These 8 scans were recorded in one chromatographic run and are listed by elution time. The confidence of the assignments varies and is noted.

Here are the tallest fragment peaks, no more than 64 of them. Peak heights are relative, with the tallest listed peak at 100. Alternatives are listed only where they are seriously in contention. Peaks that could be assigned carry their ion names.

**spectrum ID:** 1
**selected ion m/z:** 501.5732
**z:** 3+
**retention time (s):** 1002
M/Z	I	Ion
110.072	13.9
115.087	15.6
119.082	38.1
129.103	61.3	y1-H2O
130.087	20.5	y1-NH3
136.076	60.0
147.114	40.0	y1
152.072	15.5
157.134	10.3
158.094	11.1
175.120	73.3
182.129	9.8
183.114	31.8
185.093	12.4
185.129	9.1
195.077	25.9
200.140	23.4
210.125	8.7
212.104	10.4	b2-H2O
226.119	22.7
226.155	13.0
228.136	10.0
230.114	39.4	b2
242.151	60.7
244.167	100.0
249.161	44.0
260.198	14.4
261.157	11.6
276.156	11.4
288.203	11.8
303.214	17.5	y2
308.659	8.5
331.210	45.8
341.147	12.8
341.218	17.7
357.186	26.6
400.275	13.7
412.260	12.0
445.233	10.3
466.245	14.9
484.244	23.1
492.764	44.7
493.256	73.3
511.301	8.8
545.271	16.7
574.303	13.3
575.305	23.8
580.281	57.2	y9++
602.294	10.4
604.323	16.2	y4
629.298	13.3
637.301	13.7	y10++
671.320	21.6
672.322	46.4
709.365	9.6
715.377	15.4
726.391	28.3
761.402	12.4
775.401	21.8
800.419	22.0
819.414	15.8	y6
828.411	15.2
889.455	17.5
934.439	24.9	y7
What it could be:
1) TQNPQDSQWDRK 0.99
Mods: none
Intensity explained: 20%
Source protein: Cyclic GMP-AMP synthase (CGAS, Q8N884)
Protein's organism: Homo sapiens
Neutral mass: 1501.698 Da

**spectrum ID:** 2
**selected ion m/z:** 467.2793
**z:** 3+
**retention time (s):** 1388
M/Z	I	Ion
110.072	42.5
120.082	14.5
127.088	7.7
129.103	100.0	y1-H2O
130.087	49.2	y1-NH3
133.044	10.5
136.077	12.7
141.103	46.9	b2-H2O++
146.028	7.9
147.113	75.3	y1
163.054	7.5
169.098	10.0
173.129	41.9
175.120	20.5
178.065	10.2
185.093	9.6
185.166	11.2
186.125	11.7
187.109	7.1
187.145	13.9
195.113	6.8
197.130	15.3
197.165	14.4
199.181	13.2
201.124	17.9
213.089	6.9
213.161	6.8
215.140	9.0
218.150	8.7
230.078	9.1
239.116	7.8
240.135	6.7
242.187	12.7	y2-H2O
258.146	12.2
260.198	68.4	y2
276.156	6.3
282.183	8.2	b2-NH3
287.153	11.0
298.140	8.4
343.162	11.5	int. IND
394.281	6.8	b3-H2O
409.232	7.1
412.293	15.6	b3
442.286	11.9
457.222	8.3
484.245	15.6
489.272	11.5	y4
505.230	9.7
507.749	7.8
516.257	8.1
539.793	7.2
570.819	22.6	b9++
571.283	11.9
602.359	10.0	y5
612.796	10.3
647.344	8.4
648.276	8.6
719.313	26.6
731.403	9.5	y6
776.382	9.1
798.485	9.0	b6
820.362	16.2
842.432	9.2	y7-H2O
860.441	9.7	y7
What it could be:
1) K(+57.02)IIKEEINDIK 0.50
2) (+57.02)-KIIKEEINDIK 0.25
Neutral mass: 1398.816 Da

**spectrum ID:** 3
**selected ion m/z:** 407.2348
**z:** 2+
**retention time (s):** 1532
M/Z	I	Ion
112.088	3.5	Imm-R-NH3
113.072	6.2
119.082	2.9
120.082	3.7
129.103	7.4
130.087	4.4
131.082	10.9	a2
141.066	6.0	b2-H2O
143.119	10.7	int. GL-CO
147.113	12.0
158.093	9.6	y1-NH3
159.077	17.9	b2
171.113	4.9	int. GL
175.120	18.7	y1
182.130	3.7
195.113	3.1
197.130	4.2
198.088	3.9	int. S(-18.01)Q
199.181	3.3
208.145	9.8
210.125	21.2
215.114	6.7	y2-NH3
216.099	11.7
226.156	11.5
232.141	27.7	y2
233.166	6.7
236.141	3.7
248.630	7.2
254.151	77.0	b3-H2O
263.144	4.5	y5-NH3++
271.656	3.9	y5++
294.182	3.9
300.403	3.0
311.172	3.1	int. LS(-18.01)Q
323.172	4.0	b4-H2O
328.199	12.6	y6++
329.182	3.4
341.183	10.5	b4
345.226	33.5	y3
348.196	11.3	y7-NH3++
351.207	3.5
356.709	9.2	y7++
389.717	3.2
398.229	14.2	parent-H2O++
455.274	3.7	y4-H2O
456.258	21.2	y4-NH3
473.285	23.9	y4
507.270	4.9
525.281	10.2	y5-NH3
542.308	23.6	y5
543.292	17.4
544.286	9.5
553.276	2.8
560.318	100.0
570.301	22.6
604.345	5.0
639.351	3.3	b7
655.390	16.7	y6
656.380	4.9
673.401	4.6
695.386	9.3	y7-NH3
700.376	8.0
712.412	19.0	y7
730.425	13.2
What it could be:
1) TGLS(-18.01)QLGR 0.60
2) T(-18.01)GLSQLGR 0.15
Neutral mass: 812.455 Da

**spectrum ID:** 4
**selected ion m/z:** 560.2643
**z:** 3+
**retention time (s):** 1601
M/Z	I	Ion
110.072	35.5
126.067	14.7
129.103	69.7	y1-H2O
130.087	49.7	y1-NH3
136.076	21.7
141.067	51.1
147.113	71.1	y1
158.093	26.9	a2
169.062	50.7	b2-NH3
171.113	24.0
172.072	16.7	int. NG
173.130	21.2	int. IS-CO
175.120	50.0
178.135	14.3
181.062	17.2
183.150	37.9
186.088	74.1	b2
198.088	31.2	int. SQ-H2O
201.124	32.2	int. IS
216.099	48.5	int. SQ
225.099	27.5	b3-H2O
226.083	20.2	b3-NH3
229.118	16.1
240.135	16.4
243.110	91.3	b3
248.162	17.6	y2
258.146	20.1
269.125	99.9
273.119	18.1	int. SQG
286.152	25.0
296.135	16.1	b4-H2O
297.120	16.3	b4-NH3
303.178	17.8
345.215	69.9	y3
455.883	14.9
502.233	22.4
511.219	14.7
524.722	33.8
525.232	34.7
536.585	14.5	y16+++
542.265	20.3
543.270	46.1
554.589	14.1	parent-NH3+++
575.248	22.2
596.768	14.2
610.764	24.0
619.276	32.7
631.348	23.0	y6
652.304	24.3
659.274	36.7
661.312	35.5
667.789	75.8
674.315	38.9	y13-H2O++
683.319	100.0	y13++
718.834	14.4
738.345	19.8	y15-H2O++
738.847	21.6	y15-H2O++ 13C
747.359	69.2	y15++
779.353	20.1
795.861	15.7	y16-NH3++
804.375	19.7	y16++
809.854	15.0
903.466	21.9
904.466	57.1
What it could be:
1) ANGAPISQGVDTANPTK plus a calcium ion in place of two protons (+37.947 Da), site not determined 0.90
Neutral mass: 1677.771 Da

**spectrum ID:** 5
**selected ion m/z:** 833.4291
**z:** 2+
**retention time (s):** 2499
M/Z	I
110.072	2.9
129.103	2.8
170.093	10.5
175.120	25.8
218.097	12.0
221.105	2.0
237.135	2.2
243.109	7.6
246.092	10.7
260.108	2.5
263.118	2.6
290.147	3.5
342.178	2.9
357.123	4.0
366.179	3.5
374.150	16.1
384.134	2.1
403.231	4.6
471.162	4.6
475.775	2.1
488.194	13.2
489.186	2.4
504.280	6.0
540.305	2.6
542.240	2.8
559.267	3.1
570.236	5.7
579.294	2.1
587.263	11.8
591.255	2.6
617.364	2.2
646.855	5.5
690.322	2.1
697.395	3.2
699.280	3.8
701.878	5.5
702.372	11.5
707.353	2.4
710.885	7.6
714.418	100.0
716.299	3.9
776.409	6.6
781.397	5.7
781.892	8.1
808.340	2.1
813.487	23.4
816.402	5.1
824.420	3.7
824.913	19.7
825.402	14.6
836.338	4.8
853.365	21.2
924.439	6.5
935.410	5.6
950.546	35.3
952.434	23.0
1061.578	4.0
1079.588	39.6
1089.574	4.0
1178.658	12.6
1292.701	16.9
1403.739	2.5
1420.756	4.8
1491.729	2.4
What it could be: no reliable match
Neutral mass: 1664.844 Da

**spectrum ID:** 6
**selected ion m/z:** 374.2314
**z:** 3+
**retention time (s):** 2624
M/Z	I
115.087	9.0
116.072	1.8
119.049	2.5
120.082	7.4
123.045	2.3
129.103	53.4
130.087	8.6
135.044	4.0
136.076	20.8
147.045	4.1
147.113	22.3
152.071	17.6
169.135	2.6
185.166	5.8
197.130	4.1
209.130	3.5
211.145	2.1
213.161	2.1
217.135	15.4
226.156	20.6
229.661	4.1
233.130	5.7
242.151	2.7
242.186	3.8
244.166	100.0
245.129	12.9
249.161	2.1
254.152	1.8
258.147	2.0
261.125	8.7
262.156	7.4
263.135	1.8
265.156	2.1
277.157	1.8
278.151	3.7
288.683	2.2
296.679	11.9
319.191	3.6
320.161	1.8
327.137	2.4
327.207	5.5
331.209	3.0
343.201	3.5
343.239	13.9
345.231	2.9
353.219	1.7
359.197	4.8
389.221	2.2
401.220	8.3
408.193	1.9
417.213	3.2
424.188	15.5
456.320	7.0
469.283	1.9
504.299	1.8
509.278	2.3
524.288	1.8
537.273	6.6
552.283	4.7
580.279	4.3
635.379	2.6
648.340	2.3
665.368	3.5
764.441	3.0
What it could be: unassigned
Neutral mass: 1119.672 Da

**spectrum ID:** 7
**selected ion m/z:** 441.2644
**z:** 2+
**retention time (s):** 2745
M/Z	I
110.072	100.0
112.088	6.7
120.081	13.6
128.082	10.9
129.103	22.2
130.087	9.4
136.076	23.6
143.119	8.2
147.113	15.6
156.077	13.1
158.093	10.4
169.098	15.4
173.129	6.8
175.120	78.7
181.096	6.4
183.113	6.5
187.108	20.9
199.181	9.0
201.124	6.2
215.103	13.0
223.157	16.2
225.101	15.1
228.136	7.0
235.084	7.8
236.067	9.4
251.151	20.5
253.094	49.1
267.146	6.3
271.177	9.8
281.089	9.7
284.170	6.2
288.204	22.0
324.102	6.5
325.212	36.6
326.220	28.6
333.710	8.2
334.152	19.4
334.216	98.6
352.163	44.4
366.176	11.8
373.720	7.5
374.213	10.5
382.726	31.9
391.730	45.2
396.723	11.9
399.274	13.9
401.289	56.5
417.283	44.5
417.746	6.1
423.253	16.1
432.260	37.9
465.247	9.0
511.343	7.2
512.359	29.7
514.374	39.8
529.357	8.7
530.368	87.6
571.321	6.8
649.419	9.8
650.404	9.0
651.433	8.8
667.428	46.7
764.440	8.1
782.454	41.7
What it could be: no reliable match
Neutral mass: 880.514 Da

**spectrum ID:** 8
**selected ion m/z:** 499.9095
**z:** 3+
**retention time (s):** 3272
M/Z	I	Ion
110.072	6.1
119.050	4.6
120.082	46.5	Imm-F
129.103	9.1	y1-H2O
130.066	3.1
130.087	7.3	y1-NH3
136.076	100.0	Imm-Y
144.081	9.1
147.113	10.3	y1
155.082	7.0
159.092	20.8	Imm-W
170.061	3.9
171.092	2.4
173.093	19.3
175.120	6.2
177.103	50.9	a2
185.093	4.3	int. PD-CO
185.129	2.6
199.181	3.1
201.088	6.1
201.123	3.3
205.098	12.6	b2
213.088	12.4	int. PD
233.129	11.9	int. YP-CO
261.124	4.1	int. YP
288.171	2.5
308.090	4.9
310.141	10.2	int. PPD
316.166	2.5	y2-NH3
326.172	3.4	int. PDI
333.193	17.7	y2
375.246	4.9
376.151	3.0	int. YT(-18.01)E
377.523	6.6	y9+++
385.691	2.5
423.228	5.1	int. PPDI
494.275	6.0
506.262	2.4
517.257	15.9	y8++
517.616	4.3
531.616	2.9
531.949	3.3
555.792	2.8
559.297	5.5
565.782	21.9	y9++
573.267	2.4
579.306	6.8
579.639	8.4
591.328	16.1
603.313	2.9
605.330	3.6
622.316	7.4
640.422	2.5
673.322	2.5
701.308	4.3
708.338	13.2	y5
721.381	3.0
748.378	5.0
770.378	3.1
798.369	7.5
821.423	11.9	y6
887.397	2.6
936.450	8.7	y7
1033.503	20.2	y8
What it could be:
1) GFYPPDIYT(-18.01)EWK 0.55
2) GFYPPDIYTE(-18.01)WK 0.35
Neutral mass: 1496.707 Da

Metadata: This sample is of Homo sapiens origin. Protease: trypsin. MS/MS on Q Exactive, fragmentation by HCD.